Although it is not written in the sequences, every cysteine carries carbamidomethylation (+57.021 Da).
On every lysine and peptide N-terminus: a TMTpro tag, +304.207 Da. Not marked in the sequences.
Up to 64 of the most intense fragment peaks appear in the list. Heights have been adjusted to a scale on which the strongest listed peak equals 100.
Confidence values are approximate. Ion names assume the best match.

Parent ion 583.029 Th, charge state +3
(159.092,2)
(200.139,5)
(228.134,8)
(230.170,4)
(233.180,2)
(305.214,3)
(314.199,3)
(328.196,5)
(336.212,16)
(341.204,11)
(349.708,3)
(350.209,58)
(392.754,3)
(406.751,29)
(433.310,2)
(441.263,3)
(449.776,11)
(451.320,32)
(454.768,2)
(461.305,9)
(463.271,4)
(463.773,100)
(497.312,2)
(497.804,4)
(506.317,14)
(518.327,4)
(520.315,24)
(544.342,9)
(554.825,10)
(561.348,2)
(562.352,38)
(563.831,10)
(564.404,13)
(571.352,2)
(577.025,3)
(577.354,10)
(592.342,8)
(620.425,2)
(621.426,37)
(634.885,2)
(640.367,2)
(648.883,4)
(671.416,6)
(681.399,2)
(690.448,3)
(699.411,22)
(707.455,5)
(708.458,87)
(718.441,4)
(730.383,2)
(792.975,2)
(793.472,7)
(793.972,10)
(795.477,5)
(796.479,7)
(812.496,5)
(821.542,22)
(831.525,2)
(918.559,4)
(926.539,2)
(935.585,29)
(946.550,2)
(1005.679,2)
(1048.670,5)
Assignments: internal LN-CO at 200.139; internal LN at 228.134; cleaved tag at 305.214; b4-H2O(2+) at 341.204; b4(2+) at 350.209; b5(2+) at 406.751; a2 at 433.310; y1 at 451.320; b6-H2O(2+) at 454.768; b2 at 461.305; b6(2+) at 463.773; b7(2+) at 520.315; b3-H2O at 544.342; b8-H2O(2+) at 554.825; b3 at 562.352; b8(2+) at 563.831; y2 at 564.404; precursor-H2O(3+) at 577.025; precursor-NH3(3+) at 577.354; b9(2+) at 592.342; y3 at 621.426; y9-H2O(2+) at 634.885; b10-NH3(2+) at 640.367; b10(2+) at 648.883; a4 at 671.416; b4-H2O at 681.399; y4-H2O at 690.448; b4 at 699.411; y4 at 708.458; b5 at 812.496; y5 at 821.542; y6-NH3 at 918.559; b6 at 926.539; y6 at 935.585; y7 at 1048.670
Possible sequences:
1. GVTHLNISGLK: very high, 99%
Formula: C66[13C]14H137N17[15N]4O21
Backbone bonds with an ion: 9 of 10
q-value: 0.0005
Source protein: Prolow-density lipoprotein receptor-related protein 1 (Lrp1, Q91ZX7)
Location: 3949-3959
Species: Mus musculus
Measured neutral mass: 1746.065 Da
Order not fixed by the main ion series: G1-V2

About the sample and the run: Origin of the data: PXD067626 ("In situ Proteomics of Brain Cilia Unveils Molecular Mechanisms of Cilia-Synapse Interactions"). organism=Mus musculus. Recorded for this sample: extract: streptavidin-enriched biotinylated proteins; fraction: fraction 10. Digestion of the proteins employed trypsin. The peptide ions were fragmented by HCD.